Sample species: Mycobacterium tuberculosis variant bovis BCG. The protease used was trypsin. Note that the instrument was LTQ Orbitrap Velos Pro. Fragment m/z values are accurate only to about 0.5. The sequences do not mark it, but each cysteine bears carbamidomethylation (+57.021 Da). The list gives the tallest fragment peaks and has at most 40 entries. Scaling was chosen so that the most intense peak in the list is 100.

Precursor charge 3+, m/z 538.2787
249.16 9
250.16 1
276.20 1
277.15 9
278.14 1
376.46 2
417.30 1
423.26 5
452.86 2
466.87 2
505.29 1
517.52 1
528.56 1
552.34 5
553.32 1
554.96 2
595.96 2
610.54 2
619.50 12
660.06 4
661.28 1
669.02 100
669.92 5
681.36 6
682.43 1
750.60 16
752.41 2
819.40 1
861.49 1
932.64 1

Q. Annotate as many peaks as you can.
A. y3 +FTR (423.26); y4 +E (552.34); y5 +E (681.36); y6 +A (752.41); y9++ +KDI (554.96); y10++ +E (619.50); y11++ +V (669.02); y12++ +Y (750.60); b2 +IY (277.15); b7 (861.49); b8++ +A (466.87); b10++ +EE (595.96); y11-H2O++ (660.06); a2 (249.16); y4 isotope (553.32); y5 isotope (682.43)

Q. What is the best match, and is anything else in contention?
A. IYVEKDIAEEFTR (99%)

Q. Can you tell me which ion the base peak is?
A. At m/z 669.02 the ion is y11++, which denotes the last 11 residues (VEKDIAEEFTR), charge 2+.

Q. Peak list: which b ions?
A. b2, b7, b8 and b10.